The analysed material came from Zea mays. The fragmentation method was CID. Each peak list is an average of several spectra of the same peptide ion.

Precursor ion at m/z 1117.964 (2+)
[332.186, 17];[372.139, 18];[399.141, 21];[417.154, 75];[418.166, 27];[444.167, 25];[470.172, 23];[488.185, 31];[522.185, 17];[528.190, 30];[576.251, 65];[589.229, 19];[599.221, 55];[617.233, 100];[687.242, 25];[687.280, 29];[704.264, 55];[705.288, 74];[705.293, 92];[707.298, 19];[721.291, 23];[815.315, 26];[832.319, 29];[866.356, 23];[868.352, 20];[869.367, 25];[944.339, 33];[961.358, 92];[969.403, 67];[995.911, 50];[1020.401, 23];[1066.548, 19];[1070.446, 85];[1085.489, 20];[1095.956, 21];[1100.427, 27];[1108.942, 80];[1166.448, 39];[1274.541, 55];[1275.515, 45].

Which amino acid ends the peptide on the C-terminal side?
Lysine, i.e. K.

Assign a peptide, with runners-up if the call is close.
DEATAESQEGFTTYEDEANK, firm, 99%

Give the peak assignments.
332.186 [y3+] | 399.141 [b4-H2O+] | 417.154 [b4+] | 470.172 [b5-H2O+] | 488.185 [b5+] | 576.251 [y5+] | 589.229 [a6+] | 599.221 [b6-H2O+] | 617.233 [b6+] | 687.280 [y6-H2O+] | 704.264 [b7+] | 705.293 [y6+] | 832.319 [b8+] | 868.352 [y7+] | 944.339 [b9-NH3+] | 961.358 [b9+] | 969.403 [y8+] | 995.911 [y18++] | 1070.446 [y9+] | 1108.942 [precursor-H2O++] | 1274.541 [y11+]